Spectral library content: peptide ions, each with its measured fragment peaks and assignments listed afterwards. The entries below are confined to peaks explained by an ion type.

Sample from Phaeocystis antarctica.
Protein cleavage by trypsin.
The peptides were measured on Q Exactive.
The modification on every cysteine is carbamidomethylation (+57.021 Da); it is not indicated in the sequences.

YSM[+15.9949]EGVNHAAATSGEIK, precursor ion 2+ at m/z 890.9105
129.102	41	y1-H2O
130.086	13	y1-NH3
136.075	16	immonium Y
147.112	67	y1
260.196	63	y2
446.257	16	y4
533.292	40	y5
705.376	39	y7
776.412	57	y8
847.452	41	y9
858.909	100	prec-CH4SO^2+
882.398	17	prec-NH3^2+
882.900	25	prec-NH3^2+ iso1
984.508	43	y10
1098.548	61	y11
1254.638	21	y13
ID confidence: confident

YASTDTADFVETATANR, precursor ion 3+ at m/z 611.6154
136.076	96	immonium Y
173.092	20	int(TA)
175.119	50	y1
207.113	48	a2
235.108	39	b2
360.198	30	y3
461.246	77	y4
532.283	61	y5
633.330	92	y6
744.363	37	y7-H2O
762.372	100	y7
825.318	37	b8
843.430	16	y8-H2O
ID confidence: confident